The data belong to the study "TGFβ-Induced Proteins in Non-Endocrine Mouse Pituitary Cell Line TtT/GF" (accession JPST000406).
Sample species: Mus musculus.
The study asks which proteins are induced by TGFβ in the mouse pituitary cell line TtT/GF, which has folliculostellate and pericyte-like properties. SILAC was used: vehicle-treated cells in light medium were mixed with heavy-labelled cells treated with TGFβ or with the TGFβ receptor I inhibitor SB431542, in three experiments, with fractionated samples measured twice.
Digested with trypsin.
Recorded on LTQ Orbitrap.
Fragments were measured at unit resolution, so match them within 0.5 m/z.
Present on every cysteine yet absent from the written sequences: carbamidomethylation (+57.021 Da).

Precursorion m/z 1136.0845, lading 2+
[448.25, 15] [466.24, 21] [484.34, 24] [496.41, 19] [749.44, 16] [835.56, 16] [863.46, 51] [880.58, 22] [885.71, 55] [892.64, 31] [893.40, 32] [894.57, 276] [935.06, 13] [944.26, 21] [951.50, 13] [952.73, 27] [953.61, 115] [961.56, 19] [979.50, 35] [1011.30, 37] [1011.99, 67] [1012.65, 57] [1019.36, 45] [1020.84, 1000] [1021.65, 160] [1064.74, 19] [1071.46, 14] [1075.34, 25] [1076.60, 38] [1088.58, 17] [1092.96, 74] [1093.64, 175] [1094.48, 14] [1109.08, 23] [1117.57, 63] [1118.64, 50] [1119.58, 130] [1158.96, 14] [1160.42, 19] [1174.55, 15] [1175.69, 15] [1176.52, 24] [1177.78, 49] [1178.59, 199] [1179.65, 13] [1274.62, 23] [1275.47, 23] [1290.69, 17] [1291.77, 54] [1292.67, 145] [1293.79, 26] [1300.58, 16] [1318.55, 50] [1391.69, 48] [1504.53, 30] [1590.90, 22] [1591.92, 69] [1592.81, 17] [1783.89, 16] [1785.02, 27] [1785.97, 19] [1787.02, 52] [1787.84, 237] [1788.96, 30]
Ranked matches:
* TEPGVPVSLVNPQPSSGHFSTK[Label:13C(6)], probability 0.90
Mods: a heavy SILAC label on K22 | Formula: C94[13C]6H157N27O33 | Calculated mass: 2270.1638 Da | Mass error: -4.1 ppm | Explained intensity: 64% | Bond coverage: 9 of 21 | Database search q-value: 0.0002 | From protein: Leucine--tRNA ligase, cytoplasmic (Lars1, Q8BMJ2) | Residues: 1065-1086 | Order not shown by the fragments: T1-E2, P3-G4, P6-V7, S8-L9, P12-Q13, P14-H18, F19-K22
Peak labels: 466.24 b5-H2O | 484.34 b5 | 863.46 b9-NH3 | 880.58 b9 | 894.57 y17²⁺ | 944.26 y18²⁺ | 953.61 y9 | 979.50 b10 | 1020.84 y20²⁺ | 1093.64 b11 | 1094.48 b11 isotope | 1178.59 y11 | 1179.65 y11 isotope | 1274.62 y12-H2O | 1292.67 y12 | 1293.79 y12 isotope | 1318.55 b13 | 1391.69 y13 | 1591.92 y15 | 1592.81 y15 isotope | 1783.89 b18 | 1787.84 y17 | 1788.96 y17 isotope